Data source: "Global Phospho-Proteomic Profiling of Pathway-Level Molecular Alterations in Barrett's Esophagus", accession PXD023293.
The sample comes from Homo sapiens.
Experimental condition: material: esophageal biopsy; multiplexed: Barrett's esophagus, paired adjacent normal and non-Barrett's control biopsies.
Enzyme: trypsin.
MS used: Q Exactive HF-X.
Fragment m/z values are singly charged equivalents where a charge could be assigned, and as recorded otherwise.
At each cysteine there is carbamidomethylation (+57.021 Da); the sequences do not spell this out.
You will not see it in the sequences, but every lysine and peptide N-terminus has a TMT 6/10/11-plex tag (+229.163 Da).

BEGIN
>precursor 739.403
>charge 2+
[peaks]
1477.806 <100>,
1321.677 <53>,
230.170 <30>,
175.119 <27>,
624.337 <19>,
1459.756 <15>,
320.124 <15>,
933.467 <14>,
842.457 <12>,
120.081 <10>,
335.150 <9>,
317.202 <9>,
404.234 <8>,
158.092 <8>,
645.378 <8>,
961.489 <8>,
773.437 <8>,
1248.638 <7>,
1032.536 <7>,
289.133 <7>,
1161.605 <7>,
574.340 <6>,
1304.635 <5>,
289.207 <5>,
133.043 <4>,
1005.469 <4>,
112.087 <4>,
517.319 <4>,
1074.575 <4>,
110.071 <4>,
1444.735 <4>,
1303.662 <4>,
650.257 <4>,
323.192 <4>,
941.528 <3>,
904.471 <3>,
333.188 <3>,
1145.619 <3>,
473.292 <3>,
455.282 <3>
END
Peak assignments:
- 112.087: Imm-R-NH3
- 133.043: Imm-C(cam)
- 158.092: y1-NH3
- 175.119: y1
- 230.170: whole tag
- 289.207: a1
- 317.202: b1
- 333.188: y3
- 404.234: b2
- 517.319: b3
- 574.340: b4
- 645.378: b5
- 773.437: b6
- 904.471: y8
- 933.467: b7
- 961.489: y9
- 1032.536: b8
- 1074.575: y10
- 1145.619: b9
- 1161.605: y11
- 1477.806: parent
Possible peptides:
  SSLGAQCVIASR - 0.99
Modifications: only the fixed ones
Formula: C58[13C]4H109N18[15N]O20S
Protein match: 2,4-dienoyl-CoA reductase [(3E)-enoyl-CoA-producing], mitochondrial (DECR1, Q16698)
Precursor neutral mass: 1476.791 Da
Residues whose order the peaks leave open: A10-S11